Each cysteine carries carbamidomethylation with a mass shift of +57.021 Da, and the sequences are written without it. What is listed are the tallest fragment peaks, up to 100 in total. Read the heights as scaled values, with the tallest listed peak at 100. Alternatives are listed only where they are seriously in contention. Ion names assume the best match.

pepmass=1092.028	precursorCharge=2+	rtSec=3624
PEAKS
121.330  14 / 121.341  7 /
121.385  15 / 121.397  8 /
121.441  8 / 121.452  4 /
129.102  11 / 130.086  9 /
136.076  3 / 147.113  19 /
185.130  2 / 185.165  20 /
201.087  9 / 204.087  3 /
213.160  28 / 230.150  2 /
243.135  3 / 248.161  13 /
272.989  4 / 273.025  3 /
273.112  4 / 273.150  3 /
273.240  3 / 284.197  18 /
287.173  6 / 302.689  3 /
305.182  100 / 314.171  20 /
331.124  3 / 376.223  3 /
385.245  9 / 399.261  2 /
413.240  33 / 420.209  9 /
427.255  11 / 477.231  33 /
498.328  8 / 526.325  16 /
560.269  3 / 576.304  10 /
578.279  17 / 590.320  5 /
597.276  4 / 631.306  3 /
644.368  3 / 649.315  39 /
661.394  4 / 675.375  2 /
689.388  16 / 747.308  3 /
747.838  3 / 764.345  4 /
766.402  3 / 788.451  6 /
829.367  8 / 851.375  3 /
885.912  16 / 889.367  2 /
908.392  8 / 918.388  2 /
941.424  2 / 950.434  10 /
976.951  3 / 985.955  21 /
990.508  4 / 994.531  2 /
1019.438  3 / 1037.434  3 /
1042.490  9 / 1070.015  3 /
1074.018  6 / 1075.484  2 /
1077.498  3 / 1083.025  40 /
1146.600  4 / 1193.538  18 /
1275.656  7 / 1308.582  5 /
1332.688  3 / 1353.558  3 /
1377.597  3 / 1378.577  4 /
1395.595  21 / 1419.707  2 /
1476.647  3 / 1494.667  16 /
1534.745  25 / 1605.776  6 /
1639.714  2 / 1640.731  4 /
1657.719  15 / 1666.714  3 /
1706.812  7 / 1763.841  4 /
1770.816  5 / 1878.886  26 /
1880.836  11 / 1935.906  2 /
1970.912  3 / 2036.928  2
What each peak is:
* 129.102 = y(1)-H2O
* 130.086 = y(1)-NH3
* 136.076 = Y immonium
* 147.113 = y(1)
* 185.130 = int(LA)
* 185.165 = a(2)
* 201.087 = int(AE)
* 213.160 = b(2)
* 230.150 = y(2)-H2O
* 243.135 = int(EL)
* 248.161 = y(2)
* 284.197 = b(3)
* 287.173 = y(3)-H2O
* 305.182 = y(3)
* 314.171 = int(LAE)
* 331.124 = int(GSDA)
* 376.223 = int(LYV)
* 385.245 = a(4)
* 413.240 = b(4)
* 420.209 = y(4)
* 427.255 = int(LAEL)
* 477.231 = y(5)
* 498.328 = a(5)
* 526.325 = b(5)
* 560.269 = y(6)-H2O
* 578.279 = y(6)
* 597.276 = y(12)²⁺
* 631.306 = y(7)-H2O
* 649.315 = y(7)
* 661.394 = a(6)
* 689.388 = b(6)
* 747.308 = y(8)-NH3
* 747.838 = y(15)²⁺
* 764.345 = y(8)
* 788.451 = b(7)
* 829.367 = y(16)²⁺
* 851.375 = y(9)
* 885.912 = y(17)²⁺
* 908.392 = y(10)
* 941.424 = y(18)-H2O²⁺
* 950.434 = y(18)²⁺
* 976.951 = y(19)-H2O²⁺
* 985.955 = y(19)²⁺
* 990.508 = b(9)
* 1019.438 = y(11)-H2O
* 1037.434 = y(11)
* 1042.490 = y(20)²⁺
* 1083.025 = p-H2O²⁺
* 1146.600 = b(10)
* 1193.538 = y(12)
* 1275.656 = b(11)
* 1308.582 = y(13)
* 1332.688 = b(12)
* 1377.597 = y(14)-H2O
* 1378.577 = y(14)-NH3
* 1395.595 = y(14)
* 1419.707 = b(13)
* 1476.647 = y(15)-H2O
* 1494.667 = y(15)
* 1534.745 = b(14)
* 1605.776 = b(15)
* 1639.714 = y(16)-H2O
* 1640.731 = y(16)-H2O+i
* 1657.719 = y(16)
* 1706.812 = b(16)
* 1763.841 = b(17)
* 1770.816 = y(17)
* 1878.886 = b(18)
* 1935.906 = b(19)
* 1970.912 = y(19)
* 2036.928 = b(20)
Peptide candidates:
1. VLAELYVSDREGSDATGDGTK	near certain, 99%
PTMs: none; Calculated mass: 2182.0390 Da; Matched intensity: 85%; Backbone bonds with an ion: 20 of 20; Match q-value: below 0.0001; Source protein: Asparagine--tRNA ligase, cytoplasmic (NARS1, O43776)

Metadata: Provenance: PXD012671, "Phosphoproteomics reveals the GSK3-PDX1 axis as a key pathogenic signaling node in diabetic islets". The study's record names Homo sapiens and Mus musculus. Recorded for this sample: material: pancreatic islets. Cleavage enzyme: trypsin. For these measurements the instrument was Q Exactive and fragmentation was done by HCD.